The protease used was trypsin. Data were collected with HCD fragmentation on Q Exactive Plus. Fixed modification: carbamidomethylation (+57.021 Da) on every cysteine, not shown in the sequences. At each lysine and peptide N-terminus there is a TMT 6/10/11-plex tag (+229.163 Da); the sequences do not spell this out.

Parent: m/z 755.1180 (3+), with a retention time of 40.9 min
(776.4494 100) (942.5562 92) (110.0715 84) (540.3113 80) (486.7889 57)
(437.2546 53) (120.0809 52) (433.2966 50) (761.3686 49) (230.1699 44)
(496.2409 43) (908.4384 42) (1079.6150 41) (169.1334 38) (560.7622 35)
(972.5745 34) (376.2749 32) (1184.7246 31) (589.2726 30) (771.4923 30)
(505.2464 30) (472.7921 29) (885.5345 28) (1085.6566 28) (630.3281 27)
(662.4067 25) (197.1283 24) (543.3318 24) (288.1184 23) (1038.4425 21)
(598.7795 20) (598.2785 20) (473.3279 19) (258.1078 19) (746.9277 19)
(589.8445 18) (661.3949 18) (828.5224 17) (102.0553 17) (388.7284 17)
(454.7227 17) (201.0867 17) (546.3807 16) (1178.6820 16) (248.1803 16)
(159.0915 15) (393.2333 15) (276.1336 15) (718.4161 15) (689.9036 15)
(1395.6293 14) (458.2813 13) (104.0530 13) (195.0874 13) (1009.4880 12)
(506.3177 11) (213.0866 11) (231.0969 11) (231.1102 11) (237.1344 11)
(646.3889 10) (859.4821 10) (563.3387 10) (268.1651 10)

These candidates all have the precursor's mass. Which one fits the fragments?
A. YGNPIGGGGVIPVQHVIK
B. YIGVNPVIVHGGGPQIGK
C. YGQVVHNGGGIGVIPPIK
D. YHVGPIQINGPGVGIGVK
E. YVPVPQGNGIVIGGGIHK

B

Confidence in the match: 99%
Fragment matches:
376.2749,y1
433.2966,y2
546.3807,y3
771.4923,y5
885.5345,y7
942.5562,y8
1079.6150,y9
540.3113,y9++
1178.6820,y10
589.8445,y10++
646.3889,y11++
393.2333,b1
506.3177,b2
563.3387,b3
662.4067,b4
776.4494,b5
972.5745,b7
1085.6566,b8
1184.7246,b9
661.3949,b10++
689.9036,b11++
718.4161,b12++
746.9277,b13++
859.4821,b15++
169.1334,PV-CO internal
195.0874,HG internal
197.1283,PV internal
237.1344,VH internal
110.0715,immonium H
230.1699,intact tag